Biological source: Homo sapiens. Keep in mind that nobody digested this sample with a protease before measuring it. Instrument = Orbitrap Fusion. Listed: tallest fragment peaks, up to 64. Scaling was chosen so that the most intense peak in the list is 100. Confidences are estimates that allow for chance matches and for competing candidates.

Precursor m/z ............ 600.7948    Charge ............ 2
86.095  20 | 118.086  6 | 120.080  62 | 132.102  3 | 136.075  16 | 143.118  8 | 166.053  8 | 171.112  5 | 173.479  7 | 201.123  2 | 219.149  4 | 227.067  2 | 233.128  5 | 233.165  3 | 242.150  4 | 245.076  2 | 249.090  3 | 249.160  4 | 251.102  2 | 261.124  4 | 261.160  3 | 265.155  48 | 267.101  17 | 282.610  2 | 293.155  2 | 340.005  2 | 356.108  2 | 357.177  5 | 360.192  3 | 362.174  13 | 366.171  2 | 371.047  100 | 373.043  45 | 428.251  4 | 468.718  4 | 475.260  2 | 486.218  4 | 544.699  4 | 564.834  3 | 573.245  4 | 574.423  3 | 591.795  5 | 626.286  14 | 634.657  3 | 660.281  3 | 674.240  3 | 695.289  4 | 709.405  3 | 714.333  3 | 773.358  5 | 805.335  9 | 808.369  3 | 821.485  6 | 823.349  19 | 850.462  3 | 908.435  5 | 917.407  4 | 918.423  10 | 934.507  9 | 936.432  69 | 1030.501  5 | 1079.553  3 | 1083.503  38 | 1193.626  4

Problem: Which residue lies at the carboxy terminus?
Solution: Valine, i.e. V.

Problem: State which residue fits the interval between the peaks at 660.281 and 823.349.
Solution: With a residue mass of 163.063, tyrosine (Y) matches the gap of 163.068.

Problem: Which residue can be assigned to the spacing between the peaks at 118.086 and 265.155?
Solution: For a gap of 147.069, the match is phenylalanine (F), with residue mass 147.068.

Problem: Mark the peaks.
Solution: 118.086 (y1 +V), 265.155 (y2 +F), 242.150 (b2 +LQ), 357.177 (b3 +D), 486.218 (b4 +E), 573.245 (b5 +S), 660.281 (b6 +S), 823.349 (b7 +Y), 936.432 (b8 +I), 1083.503 (b9 +F), 805.335 (b7-H2O), 918.423 (b8-H2O), 908.435 (a8), 591.795 (precursor-H2O 2+), 227.067 (int DE-H2O), 233.165 (int IF-CO), 245.076 (int DE), 251.102 (int SY), 261.160 (int IF), 86.095 (Imm-L/I), 120.080 (Imm-F), 136.075 (Imm-Y)

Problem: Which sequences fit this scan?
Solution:
1. LQDESSYIFV (99%)

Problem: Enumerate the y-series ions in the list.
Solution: y1 and y2.

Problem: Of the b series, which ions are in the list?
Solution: b2, b3, b4, b5, b6, b7, b8 and b9.